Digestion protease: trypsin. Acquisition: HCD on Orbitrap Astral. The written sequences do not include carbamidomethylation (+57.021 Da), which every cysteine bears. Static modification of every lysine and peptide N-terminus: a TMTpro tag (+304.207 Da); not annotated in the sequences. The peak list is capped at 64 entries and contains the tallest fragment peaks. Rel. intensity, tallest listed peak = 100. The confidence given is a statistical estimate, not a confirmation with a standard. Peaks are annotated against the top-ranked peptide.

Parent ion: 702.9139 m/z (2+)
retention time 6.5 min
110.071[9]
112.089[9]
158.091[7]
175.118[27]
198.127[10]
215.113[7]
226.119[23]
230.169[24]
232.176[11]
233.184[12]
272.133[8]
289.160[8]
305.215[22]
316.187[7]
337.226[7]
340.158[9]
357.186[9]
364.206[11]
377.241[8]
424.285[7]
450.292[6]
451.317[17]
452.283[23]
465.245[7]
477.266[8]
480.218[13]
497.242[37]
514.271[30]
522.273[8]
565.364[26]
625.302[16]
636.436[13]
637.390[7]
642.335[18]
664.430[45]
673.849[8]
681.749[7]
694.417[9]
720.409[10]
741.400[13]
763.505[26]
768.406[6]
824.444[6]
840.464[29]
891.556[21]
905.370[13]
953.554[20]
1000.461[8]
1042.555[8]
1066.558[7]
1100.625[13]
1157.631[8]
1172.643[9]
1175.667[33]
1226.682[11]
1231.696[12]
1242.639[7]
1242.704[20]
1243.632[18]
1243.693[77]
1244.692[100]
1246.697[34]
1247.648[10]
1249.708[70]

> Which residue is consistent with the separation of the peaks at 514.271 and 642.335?
Subtraction gives 128.064, which matches the residue mass of glutamine (Q) (128.059).

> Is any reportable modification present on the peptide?
No reportable modification.

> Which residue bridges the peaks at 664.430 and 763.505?
The peaks are 99.075 apart, matching valine (V) with residue mass 99.068.

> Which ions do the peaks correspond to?
175.12: y1 +R
289.16: y2 +N
514.27: y4 +PQ
642.34: y5 +Q
741.40: y6 +V
840.46: y7 +V
953.55: y8 +L
452.28: b1 +F
565.36: b2 +L
664.43: b3 +V
763.51: b4 +V
891.56: b5 +Q
158.09: y1-NH3
272.13: y2-NH3
497.24: y4-NH3
625.30: y5-NH3
424.29: a1
636.44: a3
340.16: PQN internal
305.22: cleaved tag

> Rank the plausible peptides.
  FLVVQPQNR (confidence 99%)

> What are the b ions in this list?
b1, b2, b3, b4 and b5.